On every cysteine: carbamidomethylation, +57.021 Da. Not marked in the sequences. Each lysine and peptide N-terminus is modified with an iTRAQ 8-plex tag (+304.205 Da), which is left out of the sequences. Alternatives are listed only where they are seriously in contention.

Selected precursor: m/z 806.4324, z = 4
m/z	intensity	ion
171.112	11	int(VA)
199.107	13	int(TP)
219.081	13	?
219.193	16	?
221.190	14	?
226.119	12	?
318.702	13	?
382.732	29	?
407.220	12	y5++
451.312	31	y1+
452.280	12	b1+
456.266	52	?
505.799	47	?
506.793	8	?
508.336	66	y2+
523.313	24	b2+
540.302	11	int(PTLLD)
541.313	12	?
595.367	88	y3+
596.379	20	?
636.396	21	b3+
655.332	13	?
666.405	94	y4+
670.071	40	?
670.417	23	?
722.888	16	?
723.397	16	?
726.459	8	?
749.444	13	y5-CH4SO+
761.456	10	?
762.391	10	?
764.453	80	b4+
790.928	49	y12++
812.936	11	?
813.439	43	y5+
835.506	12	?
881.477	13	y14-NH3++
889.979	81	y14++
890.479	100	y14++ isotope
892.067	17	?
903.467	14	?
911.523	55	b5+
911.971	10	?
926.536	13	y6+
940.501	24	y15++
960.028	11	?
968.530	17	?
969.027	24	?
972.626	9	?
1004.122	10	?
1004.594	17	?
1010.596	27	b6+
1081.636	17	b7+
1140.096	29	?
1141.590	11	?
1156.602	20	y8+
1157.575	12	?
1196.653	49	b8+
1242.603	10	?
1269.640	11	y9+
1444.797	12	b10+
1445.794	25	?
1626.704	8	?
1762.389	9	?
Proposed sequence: FALQFVADFTPTPTLLDDLM(ox)ASGK
Conf.: 99%
Modified residues: oxidation on M20
Formula: C134[13C]14H232N32[15N]2O43S
Monoisotopic mass: 3221.7144 Da
Error: -4.3 ppm
Explained intensity: 61%
Protein: valine--tRNA ligase (PTTT1_LOCUS4099, A0A8J9T5C2)
Residues: 198-221
Organism: Phaeodactylum tricornutum
Measured neutral mass: 3221.700 Da
Residues whose order the peaks leave open: P11-T12, P13-L15

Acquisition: The origin of the sample is Phaeodactylum tricornutum. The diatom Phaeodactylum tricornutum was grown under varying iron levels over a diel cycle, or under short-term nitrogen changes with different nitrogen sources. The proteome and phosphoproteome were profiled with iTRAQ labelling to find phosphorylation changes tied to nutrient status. The sample: material: cells. The enzyme used for digestion was trypsin. Measurements were performed with LTQ Orbitrap Velos as the instrument.